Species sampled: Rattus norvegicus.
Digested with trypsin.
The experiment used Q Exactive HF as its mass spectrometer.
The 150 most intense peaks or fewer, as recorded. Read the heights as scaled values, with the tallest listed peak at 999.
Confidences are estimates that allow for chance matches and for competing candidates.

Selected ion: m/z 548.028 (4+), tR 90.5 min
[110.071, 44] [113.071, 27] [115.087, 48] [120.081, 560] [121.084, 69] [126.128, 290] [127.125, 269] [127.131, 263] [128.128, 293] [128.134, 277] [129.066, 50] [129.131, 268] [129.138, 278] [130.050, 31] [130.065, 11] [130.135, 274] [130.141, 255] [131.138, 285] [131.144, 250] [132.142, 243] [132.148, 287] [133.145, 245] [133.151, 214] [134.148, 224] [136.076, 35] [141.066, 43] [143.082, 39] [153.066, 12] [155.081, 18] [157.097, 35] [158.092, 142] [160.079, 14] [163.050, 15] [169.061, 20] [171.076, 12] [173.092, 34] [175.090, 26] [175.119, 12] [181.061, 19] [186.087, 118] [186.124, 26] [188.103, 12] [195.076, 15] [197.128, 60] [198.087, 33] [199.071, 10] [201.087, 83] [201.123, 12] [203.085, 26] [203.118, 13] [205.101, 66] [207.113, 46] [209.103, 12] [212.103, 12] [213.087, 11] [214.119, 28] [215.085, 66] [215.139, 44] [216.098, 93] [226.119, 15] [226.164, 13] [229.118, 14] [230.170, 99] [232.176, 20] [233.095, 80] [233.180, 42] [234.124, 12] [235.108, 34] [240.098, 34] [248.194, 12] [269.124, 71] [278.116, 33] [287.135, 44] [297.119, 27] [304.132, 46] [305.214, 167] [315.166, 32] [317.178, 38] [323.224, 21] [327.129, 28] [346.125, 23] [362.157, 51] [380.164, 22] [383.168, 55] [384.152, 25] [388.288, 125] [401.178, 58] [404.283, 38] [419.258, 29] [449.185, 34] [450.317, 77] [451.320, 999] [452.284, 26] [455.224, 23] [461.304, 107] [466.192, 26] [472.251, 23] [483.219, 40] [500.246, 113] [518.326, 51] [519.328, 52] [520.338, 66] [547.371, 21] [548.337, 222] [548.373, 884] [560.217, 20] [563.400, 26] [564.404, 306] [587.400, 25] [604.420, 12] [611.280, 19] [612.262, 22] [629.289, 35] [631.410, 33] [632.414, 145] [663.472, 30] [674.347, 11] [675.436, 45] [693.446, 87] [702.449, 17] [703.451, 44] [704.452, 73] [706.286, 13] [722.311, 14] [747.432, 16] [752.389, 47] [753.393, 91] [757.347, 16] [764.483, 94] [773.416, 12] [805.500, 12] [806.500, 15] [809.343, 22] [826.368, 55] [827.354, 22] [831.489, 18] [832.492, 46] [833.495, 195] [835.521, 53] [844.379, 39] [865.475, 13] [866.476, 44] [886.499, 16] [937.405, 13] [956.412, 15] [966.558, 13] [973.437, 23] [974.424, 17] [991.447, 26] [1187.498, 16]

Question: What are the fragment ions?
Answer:
mz,ion
451.32,y1+
226.16,y1++
564.40,y2+
693.45,y3+
764.48,y4+
835.52,y5+
966.56,y6+
186.09,b2+
287.14,b3+
401.18,b4+
500.25,b5+
629.29,b6+
757.35,b7+
844.38,b8+
991.45,b9+
675.44,y3-H2O+
169.06,b2-NH3+
269.12,b3-H2O+
383.17,b4-H2O+
384.15,b4-NH3+
483.22,b5-NH3+
611.28,b6-H2O+
612.26,b6-NH3+
826.37,b8-H2O+
827.35,b8-NH3+
973.44,b9-H2O+
974.42,b9-NH3+
158.09,a2+
472.25,a5+
115.09,internal AA-CO
143.08,internal AA
155.08,internal AT-H2O
173.09,internal AT
175.09,internal MA-CO
186.12,internal NV-CO
188.10,internal TN-CO
198.09,internal TN-H2O
201.09,internal AE
201.12,internal VE-CO
203.09,internal MA
205.10,internal MT-CO
207.11,internal SF-CO
214.12,internal NV
215.09,internal MT-H2O
216.10,internal TN
229.12,internal VE
233.10,internal MT
235.11,internal SF
304.13,internal TMA
315.17,internal TNV
380.16,internal FMT
120.08,imm F
305.21,intact tag
126.13,reporter
127.13,reporter
127.13,reporter
128.13,reporter
128.13,reporter
129.13,reporter
129.14,reporter
130.14,reporter
130.14,reporter
131.14,reporter
131.14,reporter
132.14,reporter
132.15,reporter
133.15,reporter
133.15,reporter
134.15,reporter
121.08,imm F 13C

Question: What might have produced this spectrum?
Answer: NATNVEQSFMTMAAEIK[+304.2071]
Match confidence: high